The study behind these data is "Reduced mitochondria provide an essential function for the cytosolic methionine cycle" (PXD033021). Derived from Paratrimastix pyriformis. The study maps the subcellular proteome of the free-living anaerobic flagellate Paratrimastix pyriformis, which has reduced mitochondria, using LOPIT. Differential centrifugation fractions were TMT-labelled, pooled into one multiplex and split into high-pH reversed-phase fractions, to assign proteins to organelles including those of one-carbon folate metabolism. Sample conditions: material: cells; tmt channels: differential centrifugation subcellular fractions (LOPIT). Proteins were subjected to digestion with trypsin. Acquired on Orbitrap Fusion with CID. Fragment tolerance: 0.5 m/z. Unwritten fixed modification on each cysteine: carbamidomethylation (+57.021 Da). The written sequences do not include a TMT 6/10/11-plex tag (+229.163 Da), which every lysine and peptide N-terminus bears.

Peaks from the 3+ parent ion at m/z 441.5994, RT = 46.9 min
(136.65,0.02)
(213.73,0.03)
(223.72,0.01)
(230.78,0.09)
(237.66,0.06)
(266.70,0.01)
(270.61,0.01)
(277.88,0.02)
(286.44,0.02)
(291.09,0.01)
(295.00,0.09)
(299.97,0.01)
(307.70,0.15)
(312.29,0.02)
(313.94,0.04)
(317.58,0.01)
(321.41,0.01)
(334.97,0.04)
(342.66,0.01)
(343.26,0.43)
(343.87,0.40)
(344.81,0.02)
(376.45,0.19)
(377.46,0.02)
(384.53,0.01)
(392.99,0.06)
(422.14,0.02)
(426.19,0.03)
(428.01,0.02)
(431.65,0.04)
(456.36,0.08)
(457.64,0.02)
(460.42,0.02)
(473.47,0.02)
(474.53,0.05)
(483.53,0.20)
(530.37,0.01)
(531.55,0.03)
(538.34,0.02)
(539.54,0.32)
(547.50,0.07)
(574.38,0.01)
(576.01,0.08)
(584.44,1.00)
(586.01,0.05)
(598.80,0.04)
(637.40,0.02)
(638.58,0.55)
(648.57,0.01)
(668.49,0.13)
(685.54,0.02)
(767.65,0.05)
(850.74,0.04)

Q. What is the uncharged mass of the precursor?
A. 1321.776 Da [(m/z − 1.00728) × 3].

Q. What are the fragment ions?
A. 638.58 y3+, 343.26 b4++, 539.54 y2+, 376.45 y1+, 668.49 b4-NH3+, 456.36 b2-NH3+, 392.99 b5++, 474.53 b6++, 767.65 b5-NH3+, 850.74 y5+, 426.19 y5++, 473.47 b2+

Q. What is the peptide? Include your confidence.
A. SRPDVYK
Match probability: 98%

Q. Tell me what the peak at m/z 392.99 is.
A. It is b5++ at m/z 392.99: the first 5 residues (SRPDV), charge 2+.